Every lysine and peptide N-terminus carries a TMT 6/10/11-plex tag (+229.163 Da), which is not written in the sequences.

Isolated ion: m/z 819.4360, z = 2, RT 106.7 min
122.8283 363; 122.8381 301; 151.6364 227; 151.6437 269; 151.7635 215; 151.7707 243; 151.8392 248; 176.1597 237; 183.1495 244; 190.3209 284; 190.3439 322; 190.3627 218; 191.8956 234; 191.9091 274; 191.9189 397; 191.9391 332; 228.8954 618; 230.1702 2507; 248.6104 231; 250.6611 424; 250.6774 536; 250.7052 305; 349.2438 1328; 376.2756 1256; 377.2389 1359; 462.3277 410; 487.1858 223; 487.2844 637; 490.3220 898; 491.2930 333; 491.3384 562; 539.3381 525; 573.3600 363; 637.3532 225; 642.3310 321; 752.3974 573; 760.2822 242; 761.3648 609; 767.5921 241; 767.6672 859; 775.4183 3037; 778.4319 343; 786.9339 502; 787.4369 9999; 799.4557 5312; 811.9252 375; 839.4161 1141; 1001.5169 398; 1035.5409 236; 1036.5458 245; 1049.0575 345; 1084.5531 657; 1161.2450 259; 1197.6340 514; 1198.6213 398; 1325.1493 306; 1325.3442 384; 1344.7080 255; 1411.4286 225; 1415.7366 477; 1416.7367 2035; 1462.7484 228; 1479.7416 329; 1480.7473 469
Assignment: FLM[+15.9949]SDPYYK 99%
Chemical formula: C72[13C]8H118N12[15N]2O20S
Calculated monoisotopic mass: 1636.8577 Da
Precursor mass error: -0.1 ppm
Intensity explained: 63%
Cleavages seen: 6 of 8
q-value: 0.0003
Precursor neutral mass: 1636.857 Da
Fragment annotation:
- 376.28: y1
- 539.34: y2
- 799.46: y4
- 1001.52: y6
- 377.24: b1
- 490.32: b2
- 637.35: b3
- 839.42: b5
- 1084.55: y7-CH4SO
- 1197.63: y8-CH4SO
- 573.36: b3-CH4SO
- 775.42: b5-CH4SO
- 1035.54: b7-CH4SO
- 349.24: a1
- 462.33: a2
- 787.44: p-CH4SO^2
- 230.17: cleaved tag
- 1036.55: b7-CH4SO iso1

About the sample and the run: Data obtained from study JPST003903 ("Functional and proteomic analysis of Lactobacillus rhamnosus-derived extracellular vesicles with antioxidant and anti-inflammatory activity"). Sampled organism(s): Lacticaseibacillus rhamnosus. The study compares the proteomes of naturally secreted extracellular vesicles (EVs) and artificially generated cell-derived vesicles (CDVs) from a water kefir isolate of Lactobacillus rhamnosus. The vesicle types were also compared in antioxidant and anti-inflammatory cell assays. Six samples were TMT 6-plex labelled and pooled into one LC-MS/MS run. Conditions of this sample: strain: BS-Pro-8 (KCTC 15876BP); material: bacterial vesicles (extracellular vesicles and cell-derived vesicles, pooled); method: TMT 6-plex, nano-LC C18, Orbitrap Exploris 480; tmt channels: extracellular vesicles and cell-derived vesicles. Peptides were produced with trypsin as the protease. Fragmentation was done with HCD.